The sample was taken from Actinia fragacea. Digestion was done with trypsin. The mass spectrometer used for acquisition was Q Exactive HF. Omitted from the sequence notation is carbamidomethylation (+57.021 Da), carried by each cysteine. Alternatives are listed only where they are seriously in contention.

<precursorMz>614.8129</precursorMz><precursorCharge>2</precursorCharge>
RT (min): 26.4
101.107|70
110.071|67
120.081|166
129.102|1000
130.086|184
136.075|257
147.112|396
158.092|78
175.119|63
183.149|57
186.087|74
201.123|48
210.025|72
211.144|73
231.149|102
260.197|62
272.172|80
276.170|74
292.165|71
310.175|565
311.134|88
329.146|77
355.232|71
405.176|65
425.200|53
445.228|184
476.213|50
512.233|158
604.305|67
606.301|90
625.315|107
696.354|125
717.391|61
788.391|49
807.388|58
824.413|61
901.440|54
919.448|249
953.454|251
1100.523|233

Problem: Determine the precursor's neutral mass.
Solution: The m/z less the proton mass (1.00728), all multiplied by 2, is 1227.611 Da.

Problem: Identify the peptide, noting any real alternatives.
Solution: KFEQALSDYK
Confidence: 99%

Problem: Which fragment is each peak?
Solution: 129.102 y1-H2O, 310.175 y2, 147.112 y1, 136.075 imm(Y), 953.454 y8, 919.448 b8, 1100.523 y9, 130.086 y1-NH3, 120.081 imm(F), 512.233 y4, 696.354 y6, 625.315 y5, 606.301 precursor-NH3(2+), 311.134 int. EQA-H2O, 329.146 int. EQA, 276.170 b2, 292.165 y2-H2O, 101.107 a1, 604.305 b5, 405.176 int. FEQ, 824.413 y7, 717.391 b6, 807.388 y7-NH3, 901.440 b8-H2O, 425.200 y3, 476.213 int. FEQA, 201.123 int. LS

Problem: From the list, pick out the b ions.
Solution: b2, b5, b6 and b8.

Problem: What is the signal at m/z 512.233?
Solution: The peak at m/z 512.233 comes from y4, that is, the last 4 residues (SDYK), charge 1+.

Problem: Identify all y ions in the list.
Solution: y1, y2, y3, y4, y5, y6, y7, y8 and y9.